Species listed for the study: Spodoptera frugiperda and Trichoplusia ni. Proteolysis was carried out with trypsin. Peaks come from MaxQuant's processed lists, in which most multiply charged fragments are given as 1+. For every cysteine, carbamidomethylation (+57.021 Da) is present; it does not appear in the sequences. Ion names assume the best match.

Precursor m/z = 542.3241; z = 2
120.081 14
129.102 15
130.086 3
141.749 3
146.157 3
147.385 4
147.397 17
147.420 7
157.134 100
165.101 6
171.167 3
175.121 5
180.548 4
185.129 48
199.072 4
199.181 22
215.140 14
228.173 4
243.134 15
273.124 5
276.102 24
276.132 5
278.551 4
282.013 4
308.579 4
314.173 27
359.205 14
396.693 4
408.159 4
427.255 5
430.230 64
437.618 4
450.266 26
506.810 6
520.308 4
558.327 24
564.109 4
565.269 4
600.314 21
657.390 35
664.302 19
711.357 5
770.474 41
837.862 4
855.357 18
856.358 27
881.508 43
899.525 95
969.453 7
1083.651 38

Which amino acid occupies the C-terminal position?
The residue is lysine (K).

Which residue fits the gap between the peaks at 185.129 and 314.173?
The gap comes to 129.044. The residue that fits is glutamate (E), residue mass 129.043.

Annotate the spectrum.
mz,ion
157.134,a2
899.525,y8
430.230,y4
185.129,b2
881.508,y8-H2O
770.474,y7
1083.651,precursor
657.390,y6
314.173,b3
450.266,y8^2
558.327,y5
243.134,int(IE)
129.102,y1-H2O
215.140,int(IE-CO)
506.810,y9^2
427.255,b4
228.173,int(VK)
130.086,y1-NH3

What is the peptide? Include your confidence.
* AIEIVKPGEK - 99%